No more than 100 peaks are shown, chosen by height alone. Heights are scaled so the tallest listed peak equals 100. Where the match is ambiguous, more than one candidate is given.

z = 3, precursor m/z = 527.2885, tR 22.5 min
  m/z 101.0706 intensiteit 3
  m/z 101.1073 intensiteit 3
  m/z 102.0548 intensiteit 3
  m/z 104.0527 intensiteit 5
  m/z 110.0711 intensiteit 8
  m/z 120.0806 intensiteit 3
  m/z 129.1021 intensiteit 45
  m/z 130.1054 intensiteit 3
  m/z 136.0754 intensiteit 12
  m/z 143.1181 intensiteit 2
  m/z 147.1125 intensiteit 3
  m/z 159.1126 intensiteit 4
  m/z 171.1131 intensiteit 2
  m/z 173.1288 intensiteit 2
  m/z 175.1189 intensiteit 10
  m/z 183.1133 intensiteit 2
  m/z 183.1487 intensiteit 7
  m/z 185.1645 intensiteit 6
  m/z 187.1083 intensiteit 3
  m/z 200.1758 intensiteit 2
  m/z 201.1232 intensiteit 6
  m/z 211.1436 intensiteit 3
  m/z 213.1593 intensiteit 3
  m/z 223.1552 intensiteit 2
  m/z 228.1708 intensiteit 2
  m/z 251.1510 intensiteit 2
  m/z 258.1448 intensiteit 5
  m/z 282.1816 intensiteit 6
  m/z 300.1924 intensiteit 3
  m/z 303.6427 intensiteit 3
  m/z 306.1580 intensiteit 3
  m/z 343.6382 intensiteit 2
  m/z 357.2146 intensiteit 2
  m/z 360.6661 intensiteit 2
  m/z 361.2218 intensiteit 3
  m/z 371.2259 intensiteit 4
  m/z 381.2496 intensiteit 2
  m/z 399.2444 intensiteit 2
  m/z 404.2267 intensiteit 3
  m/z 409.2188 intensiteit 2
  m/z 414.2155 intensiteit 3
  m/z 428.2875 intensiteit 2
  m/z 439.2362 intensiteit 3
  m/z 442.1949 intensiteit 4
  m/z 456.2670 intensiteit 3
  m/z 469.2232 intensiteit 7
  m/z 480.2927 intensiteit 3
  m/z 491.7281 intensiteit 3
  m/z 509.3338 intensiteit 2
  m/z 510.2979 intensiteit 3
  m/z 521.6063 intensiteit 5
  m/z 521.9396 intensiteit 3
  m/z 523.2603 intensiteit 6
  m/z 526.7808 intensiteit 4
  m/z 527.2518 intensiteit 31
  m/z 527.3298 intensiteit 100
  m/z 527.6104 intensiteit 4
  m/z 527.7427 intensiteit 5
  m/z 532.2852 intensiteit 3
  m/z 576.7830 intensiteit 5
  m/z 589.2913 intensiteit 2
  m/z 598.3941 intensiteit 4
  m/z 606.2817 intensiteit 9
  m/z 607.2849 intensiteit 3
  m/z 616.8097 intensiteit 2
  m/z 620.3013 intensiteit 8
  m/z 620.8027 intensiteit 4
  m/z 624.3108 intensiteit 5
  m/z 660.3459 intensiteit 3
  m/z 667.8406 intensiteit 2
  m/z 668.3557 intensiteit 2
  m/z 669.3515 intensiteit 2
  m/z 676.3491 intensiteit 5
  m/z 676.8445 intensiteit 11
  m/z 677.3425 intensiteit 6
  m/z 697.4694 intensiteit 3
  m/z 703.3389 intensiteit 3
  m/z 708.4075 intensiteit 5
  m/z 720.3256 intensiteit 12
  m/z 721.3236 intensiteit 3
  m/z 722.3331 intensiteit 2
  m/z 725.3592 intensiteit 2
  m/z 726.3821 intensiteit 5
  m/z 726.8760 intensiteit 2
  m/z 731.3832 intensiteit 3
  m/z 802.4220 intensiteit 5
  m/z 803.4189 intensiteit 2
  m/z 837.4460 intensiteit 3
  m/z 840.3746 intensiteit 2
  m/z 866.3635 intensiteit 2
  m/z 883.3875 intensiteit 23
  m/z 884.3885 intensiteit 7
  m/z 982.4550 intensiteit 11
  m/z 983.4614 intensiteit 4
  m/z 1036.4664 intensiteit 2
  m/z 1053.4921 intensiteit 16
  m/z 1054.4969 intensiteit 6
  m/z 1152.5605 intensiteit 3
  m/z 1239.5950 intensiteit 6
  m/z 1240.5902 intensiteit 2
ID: KVLSVAVYNHYMR (99%)
Mods: none
Molecular formula: C72H114N20O18S
Bond coverage: 12 of 12
Taxon: Akkermansia muciniphila
Neutral mass: 1578.844 Da
Order not fixed by the main ion series: none
Fragment ions: 101.1073 = a_1, 104.0527 = Imm-M, 110.0711 = Imm-H, 136.0754 = Imm-Y, 143.1181 = internal VA-CO, 159.1126 = internal SV-CO, 171.1131 = internal VA, 173.1288 = internal LS-CO, 175.1189 = y_1, 183.1133 = internal LS-H2O, 185.1645 = internal VL-CO, 187.1083 = internal SV, 200.1758 = a_2, 201.1232 = internal LS, 211.1436 = b_2-NH3, 213.1593 = internal VL, 228.1708 = b_2, 258.1448 = internal SVA, 282.1816 = internal VLS-H2O, 300.1924 = internal VLS, 303.6427 = y_4^2+, 306.1580 = y_2, 357.2146 = internal SVAV, 360.6661 = y_5^2+, 371.2259 = internal LSVA, 428.2875 = b_4, 442.1949 = y_6^2+, 469.2232 = y_3, 491.7281 = y_7^2+, 521.6063 = precursor-NH3^3+, 521.9396 = precursor-NH3^3+ isotope, 576.7830 = y_9^2+, 598.3941 = b_6, 606.2817 = y_4, 607.2849 = y_4 isotope, 620.3013 = y_10^2+, 620.8027 = y_10^2+ isotope, 667.8406 = y_11-H2O^2+, 676.8445 = y_11^2+, 677.3425 = y_11^2+ isotope, 720.3256 = y_5, 721.3236 = y_5 isotope, 722.3331 = y_5 2nd isotope, 726.3821 = y_12^2+, 866.3635 = y_6-NH3, 883.3875 = y_6, 884.3885 = y_6 isotope, 982.4550 = y_7, 983.4614 = y_7 isotope, 1036.4664 = y_8-NH3, 1053.4921 = y_8, 1054.4969 = y_8 isotope, 1152.5605 = y_9, 1239.5950 = y_10, 1240.5902 = y_10 isotope

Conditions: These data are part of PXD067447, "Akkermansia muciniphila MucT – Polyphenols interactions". The biological material was derived from Akkermansia muciniphila ATCC BAA-835. Sample details: strain: MucT (ATCC BAA-835); material: cells; medium: basal medium; treatment: vehicle control; time: 21 h. Peptides were generated by digestion with trypsin. Fragmentation: HCD; instrument: Orbitrap Exploris 480.